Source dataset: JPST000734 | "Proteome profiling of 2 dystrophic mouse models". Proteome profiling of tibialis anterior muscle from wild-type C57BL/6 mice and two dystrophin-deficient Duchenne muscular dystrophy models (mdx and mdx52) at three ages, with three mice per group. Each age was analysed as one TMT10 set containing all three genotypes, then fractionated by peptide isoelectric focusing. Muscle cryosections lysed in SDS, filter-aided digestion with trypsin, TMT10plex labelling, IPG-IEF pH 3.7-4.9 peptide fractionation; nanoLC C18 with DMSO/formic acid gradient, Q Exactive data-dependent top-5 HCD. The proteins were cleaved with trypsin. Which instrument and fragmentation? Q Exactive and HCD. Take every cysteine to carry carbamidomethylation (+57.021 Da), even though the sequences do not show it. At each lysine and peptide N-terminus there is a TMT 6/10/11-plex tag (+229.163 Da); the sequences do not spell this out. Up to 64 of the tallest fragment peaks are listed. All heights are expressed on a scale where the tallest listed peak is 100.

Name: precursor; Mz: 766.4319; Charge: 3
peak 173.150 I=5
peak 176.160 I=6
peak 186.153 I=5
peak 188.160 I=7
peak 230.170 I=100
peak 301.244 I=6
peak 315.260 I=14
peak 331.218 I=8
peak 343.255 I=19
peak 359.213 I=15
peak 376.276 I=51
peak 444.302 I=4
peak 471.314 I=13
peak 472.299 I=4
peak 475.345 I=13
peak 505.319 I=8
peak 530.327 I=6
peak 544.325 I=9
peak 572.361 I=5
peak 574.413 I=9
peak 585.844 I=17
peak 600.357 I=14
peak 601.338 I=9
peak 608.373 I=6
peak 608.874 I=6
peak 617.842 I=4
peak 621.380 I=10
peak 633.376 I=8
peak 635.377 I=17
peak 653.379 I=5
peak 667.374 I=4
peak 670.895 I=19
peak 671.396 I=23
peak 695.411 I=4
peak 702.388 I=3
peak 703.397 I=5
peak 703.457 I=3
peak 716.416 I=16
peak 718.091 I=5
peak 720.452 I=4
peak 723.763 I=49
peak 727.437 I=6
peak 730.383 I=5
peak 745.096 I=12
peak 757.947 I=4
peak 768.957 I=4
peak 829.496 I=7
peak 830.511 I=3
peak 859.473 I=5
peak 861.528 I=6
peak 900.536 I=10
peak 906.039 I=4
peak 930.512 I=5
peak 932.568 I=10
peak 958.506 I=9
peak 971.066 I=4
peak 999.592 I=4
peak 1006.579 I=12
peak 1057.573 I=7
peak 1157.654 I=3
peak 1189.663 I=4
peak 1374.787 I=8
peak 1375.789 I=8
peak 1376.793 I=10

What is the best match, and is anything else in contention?
ELEEKM[Oxidation]VALM[Oxidation]QEK, very strong, 99%

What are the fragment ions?
tag ion at 230.170, y1 at 376.276, y4-CH4SO at 716.416, b1 at 359.213, precursor-CH4SO+++ at 745.096, y6-CH4SO at 900.536, b5++ at 544.325, b3 at 601.338, y3 at 633.376, y2 at 505.319, a1 at 331.218, y5-CH4SO at 829.496, b4 at 730.383, b6++ at 617.842, b7++ at 667.374, b2 at 472.299, a2 at 444.302, a4 at 702.388

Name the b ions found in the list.
b1, b2, b3, b4, b5, b6 and b7.

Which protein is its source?
Myosin-4 (Myh4, Q5SX39), residues 876 to 888 (not unique: other genes encoding it, 1).

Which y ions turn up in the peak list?
y1, y2 and y3.

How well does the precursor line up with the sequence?
Taking 766.4282 as the calculated m/z, the error equals +4.9 ppm.